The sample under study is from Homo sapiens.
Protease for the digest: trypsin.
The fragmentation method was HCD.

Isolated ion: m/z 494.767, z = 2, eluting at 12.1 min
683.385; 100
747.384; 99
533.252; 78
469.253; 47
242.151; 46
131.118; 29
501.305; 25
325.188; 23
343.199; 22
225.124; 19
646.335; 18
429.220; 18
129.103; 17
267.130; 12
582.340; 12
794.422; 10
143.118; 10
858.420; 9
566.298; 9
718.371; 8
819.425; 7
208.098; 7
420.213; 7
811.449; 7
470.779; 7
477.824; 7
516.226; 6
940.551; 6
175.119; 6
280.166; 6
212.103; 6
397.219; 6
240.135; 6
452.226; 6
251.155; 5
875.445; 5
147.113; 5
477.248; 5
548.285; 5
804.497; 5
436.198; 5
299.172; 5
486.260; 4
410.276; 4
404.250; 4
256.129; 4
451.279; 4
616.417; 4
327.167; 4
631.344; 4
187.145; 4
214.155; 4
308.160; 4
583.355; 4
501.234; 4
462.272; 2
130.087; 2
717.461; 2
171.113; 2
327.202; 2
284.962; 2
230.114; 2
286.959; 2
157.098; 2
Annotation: 175.12: y1, 212.10: int. PN, 214.16: a2, 225.12: b2-17, 230.11: int. QT, 242.15: b2, 267.13: y4^2+, 325.19: b3-18, 343.20: b3, 429.22: y7-18^2+, 436.20: y3, 469.25: y4-64, 516.23: y4-17, 533.25: y4, 582.34: y5-64, 646.34: y5, 683.39: y6-64, 747.38: y6, 811.45: y7-64, 858.42: y7-17, 875.45: y7
Putative IDs:
#1 IQTLPNM(+15.99)R | 99%
Chemical formula: C41H73N13O13S
Monoisotopic mass: 987.5172 Da
Bonds covered: 6 of 7
Protein: Apoptosis-stimulating of p53 protein 2 (TP53BP2, Q13625)
Organism: Homo sapiens
Precursor neutral mass: 987.519 Da